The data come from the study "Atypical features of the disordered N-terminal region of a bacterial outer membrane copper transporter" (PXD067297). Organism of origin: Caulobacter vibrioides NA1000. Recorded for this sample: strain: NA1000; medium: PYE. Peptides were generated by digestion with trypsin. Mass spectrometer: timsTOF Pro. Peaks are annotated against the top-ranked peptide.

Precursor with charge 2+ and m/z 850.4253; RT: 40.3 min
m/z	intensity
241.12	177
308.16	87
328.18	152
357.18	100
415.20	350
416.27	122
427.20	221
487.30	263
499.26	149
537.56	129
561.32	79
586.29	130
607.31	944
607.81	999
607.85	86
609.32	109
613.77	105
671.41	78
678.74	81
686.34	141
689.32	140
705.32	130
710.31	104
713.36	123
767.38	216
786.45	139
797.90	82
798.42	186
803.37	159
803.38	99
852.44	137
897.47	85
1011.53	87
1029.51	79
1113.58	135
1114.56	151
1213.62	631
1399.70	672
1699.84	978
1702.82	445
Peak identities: 689.32 is y6, 803.37 is y7 +N, 499.26 is b5, 798.42 is b7 +LW, 897.47 is b8 +V, 1011.53 is b9 +N, 1699.84 is prec
Sequence: LAGEQLWVNPDC[Carbamidomethyl]GLK
ID confidence: good, 90%
Mods: carbamidomethylation on C12
Elemental formula: C75H118N20O23S
Theoretical neutral mass: 1698.8399 Da
Cleavages seen: 4 of 14
Source protein: 5-methyltetrahydropteroyltriglutamate--homocysteine methyltransferase (metE, Q9AAW1)
Taxon: Caulobacter vibrioides